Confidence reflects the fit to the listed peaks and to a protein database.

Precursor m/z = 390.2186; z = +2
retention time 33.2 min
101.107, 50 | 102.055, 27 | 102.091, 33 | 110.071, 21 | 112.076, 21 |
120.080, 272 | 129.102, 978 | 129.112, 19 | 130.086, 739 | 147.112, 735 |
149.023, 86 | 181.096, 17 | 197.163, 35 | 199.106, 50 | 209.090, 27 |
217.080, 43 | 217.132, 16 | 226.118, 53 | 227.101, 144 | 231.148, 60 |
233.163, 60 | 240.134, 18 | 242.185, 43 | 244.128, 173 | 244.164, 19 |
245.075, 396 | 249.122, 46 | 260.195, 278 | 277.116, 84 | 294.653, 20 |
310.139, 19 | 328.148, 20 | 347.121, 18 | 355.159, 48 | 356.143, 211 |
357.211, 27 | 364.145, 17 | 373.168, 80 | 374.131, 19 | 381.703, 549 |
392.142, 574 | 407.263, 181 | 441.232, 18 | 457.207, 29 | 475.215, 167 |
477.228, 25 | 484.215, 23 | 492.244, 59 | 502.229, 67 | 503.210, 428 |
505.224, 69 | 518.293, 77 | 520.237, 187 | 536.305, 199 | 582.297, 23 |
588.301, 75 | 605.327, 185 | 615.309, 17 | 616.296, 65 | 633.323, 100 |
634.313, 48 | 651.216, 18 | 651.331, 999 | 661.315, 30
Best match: TGVDFLK (confidence 65%)
Marked peaks: 147.112 y1+; 260.195 y2+; 407.263 y3+; 373.168 b4+; 520.237 b5+; 633.323 b6+; 129.102 y1-H2O+; 130.086 y1-NH3+; 242.185 y2-H2O+; 240.134 b3-H2O+; 355.159 b4-H2O+; 502.229 b5-H2O+; 615.309 b6-H2O+; 492.244 a5+; 605.327 a6+; 381.703 prec-NH3++; 101.107 immonium K; 120.080 immonium F

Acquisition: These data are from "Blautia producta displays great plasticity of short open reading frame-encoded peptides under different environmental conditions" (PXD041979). The sample derives from Blautia producta ATCC 27340 = DSM 2950. The peptides result from digestion with trypsin. For these spectra the fragmentation method was HCD.